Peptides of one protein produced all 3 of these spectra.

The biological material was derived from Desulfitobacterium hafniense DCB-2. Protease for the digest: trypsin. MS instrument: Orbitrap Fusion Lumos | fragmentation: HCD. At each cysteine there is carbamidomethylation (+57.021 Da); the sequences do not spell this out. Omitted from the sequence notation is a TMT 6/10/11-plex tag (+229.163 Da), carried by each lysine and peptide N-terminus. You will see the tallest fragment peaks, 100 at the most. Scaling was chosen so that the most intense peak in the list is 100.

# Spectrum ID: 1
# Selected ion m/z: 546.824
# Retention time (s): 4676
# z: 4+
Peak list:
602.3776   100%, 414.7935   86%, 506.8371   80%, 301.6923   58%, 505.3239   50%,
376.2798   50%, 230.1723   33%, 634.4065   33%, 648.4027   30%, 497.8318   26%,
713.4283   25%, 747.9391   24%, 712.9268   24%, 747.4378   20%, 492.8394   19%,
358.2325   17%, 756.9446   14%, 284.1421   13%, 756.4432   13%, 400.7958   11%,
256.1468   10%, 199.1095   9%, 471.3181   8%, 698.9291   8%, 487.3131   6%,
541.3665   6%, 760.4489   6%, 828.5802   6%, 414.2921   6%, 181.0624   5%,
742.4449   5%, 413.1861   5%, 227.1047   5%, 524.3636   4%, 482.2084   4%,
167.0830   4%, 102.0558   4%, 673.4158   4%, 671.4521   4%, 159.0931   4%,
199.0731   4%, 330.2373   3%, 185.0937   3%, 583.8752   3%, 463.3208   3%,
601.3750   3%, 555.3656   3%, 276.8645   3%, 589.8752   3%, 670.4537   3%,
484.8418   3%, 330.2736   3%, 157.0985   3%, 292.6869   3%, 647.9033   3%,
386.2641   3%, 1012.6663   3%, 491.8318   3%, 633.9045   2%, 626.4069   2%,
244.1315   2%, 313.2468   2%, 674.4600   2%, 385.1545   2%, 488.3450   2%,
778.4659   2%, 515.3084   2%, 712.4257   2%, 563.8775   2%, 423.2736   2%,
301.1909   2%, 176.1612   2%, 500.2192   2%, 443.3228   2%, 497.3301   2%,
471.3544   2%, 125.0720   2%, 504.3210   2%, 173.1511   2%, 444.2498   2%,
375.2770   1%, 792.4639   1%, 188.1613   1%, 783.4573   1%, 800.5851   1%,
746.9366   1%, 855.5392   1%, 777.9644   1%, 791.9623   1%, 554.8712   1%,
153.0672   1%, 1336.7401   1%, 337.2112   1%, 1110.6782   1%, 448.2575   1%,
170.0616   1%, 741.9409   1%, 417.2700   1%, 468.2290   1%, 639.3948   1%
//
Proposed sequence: QLKPSPWESAPEK, almost certain, 99%
Identified fragments: 102.0558 immonium E; 157.0985 int PS-CO; 159.0931 immonium W; 167.0830 int PS-H2O; 185.0937 int PS; 199.1095 int PE-CO; 227.1047 int PE; 230.1723 tag ion; 256.1468 int PW-CO; 284.1421 int PW; 292.6869 y3-H2O++; 301.6923 y3++; 330.2373 a1; 337.2112 y4++; 358.2325 b1; 376.2798 y1; 413.1861 int PWE; 414.7935 b3++; 443.3228 a2; 463.3208 b4++; 468.2290 int PSPW; 471.3181 b2; 471.3544 int LK; 487.3131 y2-H2O; 497.8318 b5-H2O++; 500.2192 int SPWE; 505.3239 y2; 506.8371 b5++; 555.3656 b6++; 602.3776 y3; 639.3948 b7-H2O++; 648.4027 b7++; 673.4158 y4; 712.9268 b8++; 713.4283 b8++ isotope; 742.4449 y5-H2O; 747.4378 b9-H2O++; 747.9391 b9-H2O++ isotope; 756.4432 b9++; 756.9446 b9++ isotope; 760.4489 y5; 791.9623 b10++; 792.4639 b10++ isotope; 800.5851 a3; 828.5802 b3; 1012.6663 b5

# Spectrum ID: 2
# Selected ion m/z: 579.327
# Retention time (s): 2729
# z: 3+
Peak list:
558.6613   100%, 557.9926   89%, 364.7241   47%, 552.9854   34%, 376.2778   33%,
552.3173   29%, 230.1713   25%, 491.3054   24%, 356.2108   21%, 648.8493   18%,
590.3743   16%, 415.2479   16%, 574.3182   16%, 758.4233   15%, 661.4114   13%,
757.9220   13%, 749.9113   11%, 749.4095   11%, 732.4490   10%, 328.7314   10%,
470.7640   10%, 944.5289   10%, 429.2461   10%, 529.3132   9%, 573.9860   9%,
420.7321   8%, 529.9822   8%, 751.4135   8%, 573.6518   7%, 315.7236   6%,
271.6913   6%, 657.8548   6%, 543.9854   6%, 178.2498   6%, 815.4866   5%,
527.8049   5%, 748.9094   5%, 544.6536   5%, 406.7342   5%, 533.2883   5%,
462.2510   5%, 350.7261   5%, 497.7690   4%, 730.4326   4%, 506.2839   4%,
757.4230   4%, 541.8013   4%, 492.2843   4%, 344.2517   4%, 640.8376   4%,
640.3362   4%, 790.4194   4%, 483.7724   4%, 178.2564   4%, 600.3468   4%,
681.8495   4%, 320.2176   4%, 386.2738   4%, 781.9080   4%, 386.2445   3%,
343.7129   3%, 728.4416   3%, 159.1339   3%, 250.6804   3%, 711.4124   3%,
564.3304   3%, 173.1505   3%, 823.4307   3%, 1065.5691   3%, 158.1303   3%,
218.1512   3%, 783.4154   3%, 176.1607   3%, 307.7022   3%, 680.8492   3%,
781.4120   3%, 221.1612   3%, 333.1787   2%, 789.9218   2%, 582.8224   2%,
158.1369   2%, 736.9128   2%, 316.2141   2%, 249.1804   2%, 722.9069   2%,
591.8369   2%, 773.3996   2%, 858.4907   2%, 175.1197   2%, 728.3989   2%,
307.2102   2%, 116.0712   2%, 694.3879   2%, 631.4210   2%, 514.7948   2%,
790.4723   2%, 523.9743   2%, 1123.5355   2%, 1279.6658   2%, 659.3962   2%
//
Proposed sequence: RRADEM[Oxidation]AAVDK, almost certain, 99%
Identified fragments: 230.1713 tag ion; 271.6913 b2++; 307.2102 b3++; 356.2108 b4-NH3++; 364.7241 b4++; 376.2778 y1; 386.2738 b1; 420.7321 b5-NH3++; 429.2461 b5++; 491.3054 y2; 557.9926 p-CH4SO+++; 573.6518 p-NH3+++; 573.9860 p-NH3+++ isotope; 574.3182 p-NH3+++ 2nd isotope; 590.3743 y3; 661.4114 y4; 680.8492 b10++; 711.4124 b4-NH3; 728.4416 b4; 732.4490 y5; 815.4866 y6-CH4SO; 944.5289 y7-CH4SO

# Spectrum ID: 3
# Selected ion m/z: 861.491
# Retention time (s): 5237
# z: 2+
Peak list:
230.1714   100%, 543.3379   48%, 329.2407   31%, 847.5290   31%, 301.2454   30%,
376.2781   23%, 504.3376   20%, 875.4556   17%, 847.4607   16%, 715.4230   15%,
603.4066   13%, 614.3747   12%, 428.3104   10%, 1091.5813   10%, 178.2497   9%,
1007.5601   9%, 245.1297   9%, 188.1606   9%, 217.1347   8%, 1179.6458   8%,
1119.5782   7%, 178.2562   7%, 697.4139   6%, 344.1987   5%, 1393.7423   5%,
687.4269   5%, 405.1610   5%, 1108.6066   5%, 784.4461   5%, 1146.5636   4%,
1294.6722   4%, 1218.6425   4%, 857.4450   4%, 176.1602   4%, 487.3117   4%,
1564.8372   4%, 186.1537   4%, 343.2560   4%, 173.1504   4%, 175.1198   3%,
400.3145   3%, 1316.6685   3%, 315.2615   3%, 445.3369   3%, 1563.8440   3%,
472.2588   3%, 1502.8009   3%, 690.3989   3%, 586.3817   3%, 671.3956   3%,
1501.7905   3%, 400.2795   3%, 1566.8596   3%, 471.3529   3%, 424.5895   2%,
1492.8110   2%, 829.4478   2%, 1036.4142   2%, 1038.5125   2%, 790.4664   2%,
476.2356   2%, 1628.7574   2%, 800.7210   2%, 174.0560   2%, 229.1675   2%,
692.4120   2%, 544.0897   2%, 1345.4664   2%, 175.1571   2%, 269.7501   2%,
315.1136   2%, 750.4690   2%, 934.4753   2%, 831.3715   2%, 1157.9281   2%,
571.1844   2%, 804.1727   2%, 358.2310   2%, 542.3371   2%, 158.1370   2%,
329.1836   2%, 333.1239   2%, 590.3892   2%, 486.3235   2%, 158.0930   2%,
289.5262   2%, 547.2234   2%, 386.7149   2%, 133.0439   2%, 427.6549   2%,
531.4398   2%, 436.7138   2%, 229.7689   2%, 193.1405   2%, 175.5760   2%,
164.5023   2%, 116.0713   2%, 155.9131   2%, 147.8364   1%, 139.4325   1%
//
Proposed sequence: VVDATCPFVQK, almost certain, 99%
Identified fragments: 133.0439 immonium C(cam); 217.1347 int PF-CO; 230.1714 tag ion; 245.1297 int PF; 301.2454 a1; 315.1136 int ATC-H2O; 329.2407 b1; 333.1239 int ATC; 344.1987 int PFV; 376.2781 y1; 400.3145 a2; 405.1610 int CPF; 428.3104 b2; 472.2588 int PFVQ; 486.3235 y2-H2O; 487.3117 y2-NH3; 504.3376 y2; 543.3379 b3; 586.3817 y3-NH3; 603.4066 y3; 614.3747 b4; 687.4269 a5; 697.4139 b5-H2O; 715.4230 b5; 750.4690 y4; 847.4607 a6; 847.5290 y5; 857.4450 b6-H2O; 875.4556 b6; 1007.5601 y6; 1091.5813 y7-NH3; 1108.6066 y7; 1119.5782 b8; 1179.6458 y8; 1218.6425 b9; 1294.6722 y9; 1393.7423 y10

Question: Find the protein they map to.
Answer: 4-hydroxy-3-methylbut-2-enyl diphosphate reductase (ispH, B8G2Q3).

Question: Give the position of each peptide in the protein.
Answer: VVDATCPFVQK (89-99), RRADEMAAVDK (367-377), QLKPSPWESAPEK (540-552).

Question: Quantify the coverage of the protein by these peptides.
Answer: 5% of the sequence (35 out of 661 residues).